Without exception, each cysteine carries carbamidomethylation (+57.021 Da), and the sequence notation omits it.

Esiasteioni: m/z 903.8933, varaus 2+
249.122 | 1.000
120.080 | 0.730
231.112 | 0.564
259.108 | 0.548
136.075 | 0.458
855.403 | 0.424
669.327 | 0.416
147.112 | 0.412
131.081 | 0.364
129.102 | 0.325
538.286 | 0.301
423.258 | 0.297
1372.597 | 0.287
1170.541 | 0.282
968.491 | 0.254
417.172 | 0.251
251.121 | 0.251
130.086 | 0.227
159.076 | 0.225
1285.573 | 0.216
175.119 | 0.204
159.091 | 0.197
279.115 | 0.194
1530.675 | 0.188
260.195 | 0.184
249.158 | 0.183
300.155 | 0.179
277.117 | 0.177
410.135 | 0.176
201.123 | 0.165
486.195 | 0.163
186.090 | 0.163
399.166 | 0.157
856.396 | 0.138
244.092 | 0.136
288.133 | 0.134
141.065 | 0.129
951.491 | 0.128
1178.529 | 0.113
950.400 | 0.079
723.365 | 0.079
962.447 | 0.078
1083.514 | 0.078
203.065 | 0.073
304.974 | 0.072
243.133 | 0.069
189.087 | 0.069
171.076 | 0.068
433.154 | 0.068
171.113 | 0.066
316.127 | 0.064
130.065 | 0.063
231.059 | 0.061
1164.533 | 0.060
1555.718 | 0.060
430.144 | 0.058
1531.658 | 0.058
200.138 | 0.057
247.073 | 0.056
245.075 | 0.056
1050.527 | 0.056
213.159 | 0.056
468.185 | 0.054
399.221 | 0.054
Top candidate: EFGTSDSDLWMDYIK - near certain
Modified residues: none
Molecular formula: C81H115N17O28S
Cleavages seen: 12 of 14
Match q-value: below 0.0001
Taxon: Mus musculus
Precursor neutral mass: 1805.772 Da
Order not fixed by the main ion series: E1-F2, G3-T4
Ions assigned:
* 120.080 = imm(F)
* 129.102 = y1-H2O+
* 130.086 = y1-NH3+
* 131.081 = GT-CO internal
* 136.075 = imm(Y)
* 141.065 = GT-H2O internal
* 147.112 = y1+
* 159.076 = GT internal
* 159.091 = imm(W)
* 171.076 = TS-H2O internal
* 189.087 = TS internal
* 203.065 = SD internal
* 247.073 = MD internal
* 249.122 = a2+
* 259.108 = b2-H2O+
* 260.195 = y2+
* 277.117 = b2+
* 316.127 = b3-H2O+
* 410.135 = MDY internal
* 417.172 = b4-H2O+
* 423.258 = y3+
* 433.154 = WMD internal
* 538.286 = y4+
* 669.327 = y5+
* 855.403 = y6+
* 968.491 = y7+
* 1083.514 = y8+
* 1170.541 = y9+
* 1285.573 = y10+
* 1372.597 = y11+
* 1530.675 = y13+

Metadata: The origin of the sample is Mus musculus. Conditions of this sample: material: male germ cells; fraction: fraction 1. Peptides were produced with trypsin as the protease. Fragmentation was carried out by HCD, with Q Exactive HF as the instrument.